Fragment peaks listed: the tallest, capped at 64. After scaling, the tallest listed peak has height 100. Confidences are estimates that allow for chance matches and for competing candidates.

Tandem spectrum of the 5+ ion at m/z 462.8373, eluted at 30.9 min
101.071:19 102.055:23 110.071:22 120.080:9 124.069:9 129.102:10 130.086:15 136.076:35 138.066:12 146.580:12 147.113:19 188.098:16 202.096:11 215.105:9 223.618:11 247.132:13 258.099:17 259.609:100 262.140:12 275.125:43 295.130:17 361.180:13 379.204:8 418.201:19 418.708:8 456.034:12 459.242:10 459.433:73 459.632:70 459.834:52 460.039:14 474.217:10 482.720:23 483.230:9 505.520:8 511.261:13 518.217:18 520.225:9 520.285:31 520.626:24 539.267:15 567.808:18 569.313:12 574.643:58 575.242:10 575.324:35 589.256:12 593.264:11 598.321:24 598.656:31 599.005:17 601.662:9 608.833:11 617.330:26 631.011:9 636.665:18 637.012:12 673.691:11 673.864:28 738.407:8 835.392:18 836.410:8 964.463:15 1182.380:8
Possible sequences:
1. HHQDAYIRIVLENSSREDK (99%)
Modified residues: none | Theoretical neutral mass: 2309.1513 Da | Cleavages seen: 12 of 18 | Protein: Engulfment and cell motility protein 1 (ELMO1, Q92556) | Protein's organism: Homo sapiens | Observed mass: 2309.150 Da | Residues the ladder does not order: I7-R8, I9-V10, S14-E17
Labelled peaks: 101.071 (Imm-Q) | 102.055 (Imm-E) | 110.071 (Imm-H) | 129.102 (y1-18) | 130.086 (y1-17) | 136.076 (Imm-Y) | 138.066 (b2^2) | 147.113 (y1) | 202.096 (b3^2) | 247.132 (a2) | 259.609 (b4^2) | 262.140 (y2) | 275.125 (b2) | 295.130 (b5^2) | 361.180 (y6^2) | 418.201 (y7^2) | 459.242 (prec-18^5) | 459.433 (prec-17^5) | 459.632 (prec-17^5 isotope) | 459.834 (prec-17^5 2nd isotope) | 460.039 (prec-17^5 3rd isotope) | 482.720 (y8^2) | 511.261 (b8^2) | 518.217 (b4) | 520.285 (y13^3) | 539.267 (y9^2) | 574.643 (y14^3) | 589.256 (b5) | 598.321 (y15^3) | 598.656 (y15^3 isotope) | 617.330 (b10^2) | 636.665 (y16^3) | 673.864 (b11^2) | 835.392 (y7)

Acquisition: This sample is of Homo sapiens origin. The protease used was trypsin. Ion dissociation was performed by HCD.